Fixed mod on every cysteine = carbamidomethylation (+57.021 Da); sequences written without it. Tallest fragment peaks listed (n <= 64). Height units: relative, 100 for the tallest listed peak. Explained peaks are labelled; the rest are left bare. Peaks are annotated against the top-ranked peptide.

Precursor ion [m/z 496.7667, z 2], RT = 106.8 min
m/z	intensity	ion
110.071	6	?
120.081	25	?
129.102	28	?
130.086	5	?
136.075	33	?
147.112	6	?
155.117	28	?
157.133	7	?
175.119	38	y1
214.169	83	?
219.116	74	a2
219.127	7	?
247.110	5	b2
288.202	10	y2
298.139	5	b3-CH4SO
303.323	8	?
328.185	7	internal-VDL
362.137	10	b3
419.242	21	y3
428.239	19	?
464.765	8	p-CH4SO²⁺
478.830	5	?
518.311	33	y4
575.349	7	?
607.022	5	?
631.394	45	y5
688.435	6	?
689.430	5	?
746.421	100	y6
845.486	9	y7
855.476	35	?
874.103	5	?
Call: M[+15.9949]VDLVMIR
Match confidence: 99%
Mods: oxidation on M1; Chemical formula: C42H77N11O12S2; Calculated mass: 991.5195 Da; Precursor error: -0.6 ppm; Matched intensity: 53%; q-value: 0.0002; Protein match: Ornithine carbamoyltransferase (argF, B9L8K2); Measured neutral mass: 991.519 Da; Stretches of unproven order: none

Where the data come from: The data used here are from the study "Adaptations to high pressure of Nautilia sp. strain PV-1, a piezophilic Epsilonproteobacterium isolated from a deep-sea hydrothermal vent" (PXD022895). The sample was obtained from Nautilia sp. PV-1. Digestion: trypsin. The measurements were made on Q Exactive HF.